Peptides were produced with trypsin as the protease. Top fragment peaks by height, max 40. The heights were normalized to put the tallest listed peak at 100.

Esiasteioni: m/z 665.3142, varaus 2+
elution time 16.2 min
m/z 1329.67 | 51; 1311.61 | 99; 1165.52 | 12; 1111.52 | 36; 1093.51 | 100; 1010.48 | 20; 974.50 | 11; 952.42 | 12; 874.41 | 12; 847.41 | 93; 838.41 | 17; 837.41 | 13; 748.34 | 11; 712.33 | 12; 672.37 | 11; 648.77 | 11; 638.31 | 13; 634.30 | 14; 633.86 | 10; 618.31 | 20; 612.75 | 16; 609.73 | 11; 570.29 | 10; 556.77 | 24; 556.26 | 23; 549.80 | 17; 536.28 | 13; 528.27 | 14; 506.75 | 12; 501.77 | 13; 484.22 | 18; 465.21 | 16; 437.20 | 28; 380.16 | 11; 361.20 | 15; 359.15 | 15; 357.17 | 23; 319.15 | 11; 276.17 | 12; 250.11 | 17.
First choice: FATYTQEQVDK 0.80
Annotated peaks: y5+ = 618.31 | y7+ = 847.41 | y8+ = 1010.48 | y9+ = 1111.52 | y9++ = 556.26 | b6+ = 712.33 | y9-H2O+ = 1093.51 | b4-H2O+ = 465.21 | b8-NH3+ = 952.42 | b10-H2O+ = 1165.52 | ATYT internal = 437.20